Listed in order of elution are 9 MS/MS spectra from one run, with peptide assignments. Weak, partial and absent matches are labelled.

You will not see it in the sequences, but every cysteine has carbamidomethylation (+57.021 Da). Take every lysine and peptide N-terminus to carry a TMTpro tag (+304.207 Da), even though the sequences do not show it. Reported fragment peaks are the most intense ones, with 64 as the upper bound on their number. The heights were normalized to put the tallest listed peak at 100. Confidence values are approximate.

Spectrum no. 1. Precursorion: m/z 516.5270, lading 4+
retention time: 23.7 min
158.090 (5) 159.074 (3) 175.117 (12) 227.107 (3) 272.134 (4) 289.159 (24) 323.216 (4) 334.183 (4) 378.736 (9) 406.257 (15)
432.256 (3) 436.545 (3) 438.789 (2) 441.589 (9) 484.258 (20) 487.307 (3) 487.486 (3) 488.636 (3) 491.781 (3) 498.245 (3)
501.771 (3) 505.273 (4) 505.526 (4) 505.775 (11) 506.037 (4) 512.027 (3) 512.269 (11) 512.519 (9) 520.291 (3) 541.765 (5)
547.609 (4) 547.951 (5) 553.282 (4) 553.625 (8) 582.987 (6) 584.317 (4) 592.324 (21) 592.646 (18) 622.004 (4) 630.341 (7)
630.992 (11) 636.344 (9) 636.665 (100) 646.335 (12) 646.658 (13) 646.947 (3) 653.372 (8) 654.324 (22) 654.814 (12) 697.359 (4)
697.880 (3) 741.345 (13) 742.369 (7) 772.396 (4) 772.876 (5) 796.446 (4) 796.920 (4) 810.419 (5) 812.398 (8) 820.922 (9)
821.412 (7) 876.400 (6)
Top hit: TPPRPQGQRPEPENR
ID confidence: probable, 90%
PTMs: only the fixed ones
Calculated mass: 2062.0993 Da
Error: -9.9 ppm
Bond coverage: 6 of 14
Order not shown by the fragments: P2-R4, P5-Q6, G7-R9, P10-E13
What each peak is: y1+ +R at 175.12, y2+ +N at 289.16, y6+ at 741.35, y9++ +GQR at 541.77, y11++ +PQ at 654.32, y11+++ at 436.55, y14+++ +PPR at 553.28, b1+ +T at 406.26, b4++ +PPR at 378.74, b9+++ at 441.59, b13+++ at 592.32, b14+++ +N at 630.34, y1-NH3+ at 158.09, y2-NH3+ at 272.13, y13-NH3++ at 772.40, y14-NH3++ at 820.92, b9-NH3++ at 653.37, parent-H2O++++ at 512.03, parent-NH3++++ at 512.27, parent-NH3++++ isotope at 512.52

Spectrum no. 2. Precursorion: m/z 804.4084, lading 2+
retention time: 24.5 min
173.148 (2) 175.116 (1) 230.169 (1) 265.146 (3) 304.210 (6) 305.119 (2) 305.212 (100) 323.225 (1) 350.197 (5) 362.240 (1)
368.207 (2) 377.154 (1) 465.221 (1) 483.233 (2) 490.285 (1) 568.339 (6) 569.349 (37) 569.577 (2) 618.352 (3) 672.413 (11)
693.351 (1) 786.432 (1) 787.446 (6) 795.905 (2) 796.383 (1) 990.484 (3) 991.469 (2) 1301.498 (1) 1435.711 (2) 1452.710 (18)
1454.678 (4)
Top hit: GQQPAEATASTSR
ID confidence: probable, 90%
PTMs: only the fixed ones
Calculated mass: 1606.8236 Da
Error: -13.2 ppm
Bond coverage: 6 of 12
Species: Homo sapiens
Order not shown by the fragments: P4-A5, A7-S12
What each peak is: y1+ +R at 175.12, y7+ at 693.35, y10+ +PAE at 990.48, b1+ +G at 362.24, b2+ +Q at 490.29, b3+ +Q at 618.35, b5+ +PA at 786.43, parent-NH3++ at 795.91, tag ion at 305.21

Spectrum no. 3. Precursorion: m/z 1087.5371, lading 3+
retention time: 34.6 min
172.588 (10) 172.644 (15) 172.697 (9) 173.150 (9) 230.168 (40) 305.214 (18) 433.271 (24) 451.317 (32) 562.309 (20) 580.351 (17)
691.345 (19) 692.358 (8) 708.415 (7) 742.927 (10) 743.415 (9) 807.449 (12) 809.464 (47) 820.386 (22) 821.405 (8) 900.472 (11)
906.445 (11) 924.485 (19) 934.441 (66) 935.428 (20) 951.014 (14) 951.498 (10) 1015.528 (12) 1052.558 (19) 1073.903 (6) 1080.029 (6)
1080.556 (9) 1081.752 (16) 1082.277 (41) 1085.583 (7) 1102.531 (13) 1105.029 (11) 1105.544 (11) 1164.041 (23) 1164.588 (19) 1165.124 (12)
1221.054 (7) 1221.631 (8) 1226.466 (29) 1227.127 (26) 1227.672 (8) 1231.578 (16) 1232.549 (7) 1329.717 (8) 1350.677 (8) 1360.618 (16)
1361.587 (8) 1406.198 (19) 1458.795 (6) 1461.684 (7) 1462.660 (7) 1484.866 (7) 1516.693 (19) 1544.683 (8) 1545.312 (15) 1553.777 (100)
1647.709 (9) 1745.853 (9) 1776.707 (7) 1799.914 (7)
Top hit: QEEENPAEETGEEKQDTQEK
ID confidence: confident, 99%
PTMs: only the fixed ones
Calculated mass: 3259.6150 Da
Error: -7.8 ppm
Bond coverage: 17 of 19
Order not shown by the fragments: P6-A7, G11-E12
What each peak is: y1+ +K at 451.32, y2+ +E at 580.35, y3+ +Q at 708.42, y4+ +T at 809.46, y5+ +D at 924.49, y6+ +Q at 1052.56, y7+ +K at 1484.87, y7++ at 742.93, y8++ +E at 807.45, y10++ +GE at 900.47, y11++ +T at 951.01, y12++ +E at 1015.53, y13++ +E at 1080.03, b1+ +Q at 433.27, b2+ +E at 562.31, b3+ +E at 691.35, b4+ +E at 820.39, b5+ +N at 934.44, b7+ +PA at 1102.53, b8+ +E at 1231.58, b9+ +E at 1360.62, b10+ +T at 1461.68, b12+ +GE at 1647.71, b14++ +EK at 1105.03, a5+ at 906.45, tag ion at 305.21

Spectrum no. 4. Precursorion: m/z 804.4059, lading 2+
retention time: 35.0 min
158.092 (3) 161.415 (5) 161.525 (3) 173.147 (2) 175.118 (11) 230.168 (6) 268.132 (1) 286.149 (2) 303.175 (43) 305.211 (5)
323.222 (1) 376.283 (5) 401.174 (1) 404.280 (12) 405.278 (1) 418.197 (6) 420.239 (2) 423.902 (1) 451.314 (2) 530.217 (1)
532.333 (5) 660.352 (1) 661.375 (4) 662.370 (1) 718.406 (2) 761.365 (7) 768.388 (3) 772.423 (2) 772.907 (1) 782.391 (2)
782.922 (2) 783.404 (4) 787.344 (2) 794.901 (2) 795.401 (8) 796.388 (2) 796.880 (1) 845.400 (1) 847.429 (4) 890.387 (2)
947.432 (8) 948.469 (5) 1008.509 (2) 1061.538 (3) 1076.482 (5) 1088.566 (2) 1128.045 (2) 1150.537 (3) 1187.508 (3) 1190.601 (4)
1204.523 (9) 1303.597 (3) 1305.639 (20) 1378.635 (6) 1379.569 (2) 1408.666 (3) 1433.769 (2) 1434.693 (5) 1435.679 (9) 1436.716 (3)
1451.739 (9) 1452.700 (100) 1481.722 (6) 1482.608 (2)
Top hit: VQEGETIEDGAR
ID confidence: confident, 99%
PTMs: only the fixed ones
Calculated mass: 1606.8123 Da
Error: -9.4 ppm
Bond coverage: 9 of 11
Species: Homo sapiens
Order not shown by the fragments: I7-E8, G10-A11
What each peak is: y1+ +R at 175.12, y3+ +GA at 303.18, y4+ +D at 418.20, y7+ +TIE at 761.37, y9+ +GE at 947.43, y10+ +E at 1076.48, y11+ +Q at 1204.52, b1+ +V at 404.28, b2+ +Q at 532.33, b3+ +E at 661.38, b4+ +G at 718.41, b5+ +E at 847.43, b6+ +T at 948.47, b8+ +IE at 1190.60, b9+ +D at 1305.64, y1-NH3+ at 158.09, y3-NH3+ at 286.15, y4-NH3+ at 401.17, y5-NH3+ at 530.22, y11-NH3+ at 1187.51, a1+ at 376.28, parent-H2O++ at 795.40, tag ion at 305.21

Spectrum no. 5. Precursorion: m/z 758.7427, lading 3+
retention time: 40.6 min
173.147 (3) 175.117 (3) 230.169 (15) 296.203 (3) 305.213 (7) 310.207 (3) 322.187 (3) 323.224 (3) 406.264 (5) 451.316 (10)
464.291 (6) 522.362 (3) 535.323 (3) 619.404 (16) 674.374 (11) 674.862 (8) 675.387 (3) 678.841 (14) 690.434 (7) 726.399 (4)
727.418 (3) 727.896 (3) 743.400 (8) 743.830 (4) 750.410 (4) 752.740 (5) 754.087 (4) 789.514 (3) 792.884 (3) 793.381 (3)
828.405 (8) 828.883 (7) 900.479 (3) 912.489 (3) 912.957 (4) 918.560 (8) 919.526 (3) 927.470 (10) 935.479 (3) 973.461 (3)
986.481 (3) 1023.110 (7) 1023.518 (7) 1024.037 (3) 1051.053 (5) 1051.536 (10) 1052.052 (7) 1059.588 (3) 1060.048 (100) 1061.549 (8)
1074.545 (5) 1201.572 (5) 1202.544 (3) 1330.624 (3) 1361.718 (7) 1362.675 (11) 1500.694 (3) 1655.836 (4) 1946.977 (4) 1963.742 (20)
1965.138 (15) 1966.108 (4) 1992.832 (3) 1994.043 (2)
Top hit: TASFSESRADEVAPAK
ID confidence: confident, 99%
PTMs: only the fixed ones
Calculated mass: 2273.2149 Da
Error: -3.8 ppm
Bond coverage: 8 of 15
Species: Homo sapiens
Order not shown by the fragments: A2-E6, S7-D10
What each peak is: y1+ +K at 451.32, y2+ +A at 522.36, y3+ +P at 619.40, y3++ at 310.21, y4+ +A at 690.43, y5+ +V at 789.51, y6+ +E at 918.56, y10++ at 674.37, b1+ +T at 406.26, b6+ at 927.47, b10++ at 678.84, b12++ +EV at 792.88, b13+ +A at 1655.84, b13++ at 828.41, parent-H2O+++ at 752.74, tag ion at 305.21, b12++ isotope at 793.38

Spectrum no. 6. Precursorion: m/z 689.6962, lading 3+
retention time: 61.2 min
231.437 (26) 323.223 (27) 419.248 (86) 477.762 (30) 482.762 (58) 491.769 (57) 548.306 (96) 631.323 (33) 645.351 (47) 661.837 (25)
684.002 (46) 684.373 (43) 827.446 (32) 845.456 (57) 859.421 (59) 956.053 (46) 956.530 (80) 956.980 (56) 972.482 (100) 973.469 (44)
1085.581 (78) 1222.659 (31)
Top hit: NPEISHLLNNPDIMR
ID confidence: confident, 99%
PTMs: only the fixed ones
Calculated mass: 2066.0903 Da
Error: -11.4 ppm
Bond coverage: 7 of 14
Order not shown by the fragments: N1-E3, I4-S5, P11-D12, I13-R15
What each peak is: y3+ +IMR at 419.25, y5+ +PD at 631.32, y7+ +NN at 859.42, y8+ +L at 972.48, y9+ +L at 1085.58, y10+ +H at 1222.66, b3+ +NPE at 645.35, b5+ +IS at 845.46, b6++ +H at 491.77, b7++ +L at 548.31, b5-H2O+ at 827.45, b6-H2O++ at 482.76

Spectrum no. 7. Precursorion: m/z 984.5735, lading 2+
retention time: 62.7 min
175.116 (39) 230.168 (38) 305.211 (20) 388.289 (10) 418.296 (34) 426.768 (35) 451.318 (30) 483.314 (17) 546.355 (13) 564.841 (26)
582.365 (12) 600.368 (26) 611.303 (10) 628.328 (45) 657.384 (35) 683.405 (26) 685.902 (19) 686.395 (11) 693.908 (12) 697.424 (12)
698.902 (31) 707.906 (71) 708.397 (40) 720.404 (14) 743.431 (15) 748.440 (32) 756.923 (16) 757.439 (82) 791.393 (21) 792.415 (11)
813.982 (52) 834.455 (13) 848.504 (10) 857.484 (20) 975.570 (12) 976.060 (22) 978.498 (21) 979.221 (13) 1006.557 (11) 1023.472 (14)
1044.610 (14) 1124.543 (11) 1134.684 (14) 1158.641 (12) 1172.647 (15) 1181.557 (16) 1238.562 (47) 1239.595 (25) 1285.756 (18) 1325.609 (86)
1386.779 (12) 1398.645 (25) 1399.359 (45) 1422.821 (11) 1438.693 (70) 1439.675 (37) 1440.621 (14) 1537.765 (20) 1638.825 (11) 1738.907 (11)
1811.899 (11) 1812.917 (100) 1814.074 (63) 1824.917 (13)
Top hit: IQSSGGPLQITMK
ID confidence: probable, 90%
PTMs: only the fixed ones
Calculated mass: 1967.1371 Da
Error: -2.4 ppm
Bond coverage: 8 of 12
Order not shown by the fragments: S3-G6, P7-L8
What each peak is: y1+ +K at 451.32, y2+ +M at 582.37, y3+ +T at 683.41, y7+ at 1134.68, y11+ at 1422.82, b1+ +I at 418.30, b2+ +Q at 546.36, b6+ at 834.46, b8+ +PL at 1044.61, b9+ +Q at 1172.65, b10+ +I at 1285.76, b11+ +T at 1386.78, parent-H2O++ at 975.57, parent-NH3++ at 976.06, tag ion at 305.21

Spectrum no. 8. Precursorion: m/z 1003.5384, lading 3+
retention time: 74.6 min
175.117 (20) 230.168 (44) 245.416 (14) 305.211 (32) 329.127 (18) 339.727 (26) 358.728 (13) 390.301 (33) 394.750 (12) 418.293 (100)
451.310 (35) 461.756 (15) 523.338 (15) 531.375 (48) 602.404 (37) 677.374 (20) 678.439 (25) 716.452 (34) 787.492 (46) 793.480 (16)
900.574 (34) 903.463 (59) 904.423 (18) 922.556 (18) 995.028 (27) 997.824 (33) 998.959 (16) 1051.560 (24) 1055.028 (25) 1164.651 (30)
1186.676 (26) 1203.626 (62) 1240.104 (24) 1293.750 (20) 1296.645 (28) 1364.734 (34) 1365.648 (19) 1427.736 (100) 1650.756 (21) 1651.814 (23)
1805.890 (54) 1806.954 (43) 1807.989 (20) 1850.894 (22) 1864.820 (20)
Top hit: IIANALSSEPACLAEIEEDKAR
ID confidence: confident, 99%
PTMs: only the fixed ones
Calculated mass: 3007.6145 Da
Error: -7.0 ppm
Bond coverage: 14 of 21
Species: Homo sapiens
Order not shown by the fragments: S7-E9, P10-L13, A14-E15, K20-A21
What each peak is: y1+ +R at 175.12, y3+ +KA at 678.44, y3++ at 339.73, y4+ +D at 793.48, y5++ +E at 461.76, y6+ +E at 1051.56, y7+ +I at 1164.65, y9+ +AE at 1364.73, y13+ at 1805.89, y13++ at 903.46, y16++ +SSE at 1055.03, b1+ +I at 418.29, b2+ +I at 531.38, b3+ +A at 602.40, b4+ +N at 716.45, b5+ +A at 787.49, b6+ +L at 900.57, b9-NH3+ at 1186.68, a1+ at 390.30, int(PAC) at 329.13, int(EDK) at 677.37, tag ion at 305.21

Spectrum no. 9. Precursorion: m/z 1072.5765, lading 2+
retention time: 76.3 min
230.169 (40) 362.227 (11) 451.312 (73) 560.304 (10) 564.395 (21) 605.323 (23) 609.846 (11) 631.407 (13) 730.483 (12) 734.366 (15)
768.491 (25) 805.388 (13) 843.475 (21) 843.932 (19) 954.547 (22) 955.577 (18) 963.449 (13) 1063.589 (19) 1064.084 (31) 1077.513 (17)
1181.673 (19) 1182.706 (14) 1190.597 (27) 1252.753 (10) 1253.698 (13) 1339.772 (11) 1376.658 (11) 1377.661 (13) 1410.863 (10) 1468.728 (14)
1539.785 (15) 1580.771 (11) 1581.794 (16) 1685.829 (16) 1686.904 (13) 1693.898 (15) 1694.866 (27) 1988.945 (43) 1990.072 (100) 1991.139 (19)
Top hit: GQDEASAGGIWGFIK
ID confidence: possible, 50%
Not ruled out: GQDEASAGGLWGFIK [possible, 50%]
These differ only by I and L, which have the same mass.
What each peak is (first sequence): y1+ +K at 451.31, y2+ +I at 564.40, y4+ +GF at 768.49, y9+ at 1252.75, y10+ +S at 1339.77, b3+ +GQD at 605.32, b4+ +E at 734.37, b5+ +A at 805.39, b9+ at 1077.51, b10+ +I at 1190.60, b11+ +W at 1376.66, b13+ +GF at 1580.77, parent-H2O++ at 1063.59, parent-NH3++ at 1064.08, b11+ isotope at 1377.66

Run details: Species listed for the study: Homo sapiens and Bos taurus. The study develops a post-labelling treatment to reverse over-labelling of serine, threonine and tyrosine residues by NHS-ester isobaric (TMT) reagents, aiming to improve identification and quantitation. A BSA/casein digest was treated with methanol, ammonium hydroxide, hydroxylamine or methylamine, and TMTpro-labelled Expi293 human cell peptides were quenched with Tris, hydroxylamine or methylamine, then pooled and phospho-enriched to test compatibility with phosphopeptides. The sample: strain: Expi293; material: cell line tryptic peptides; treatment: Tris quench. The digesting enzyme was trypsin. Instrument and fragmentation method: Orbitrap Ascend, HCD.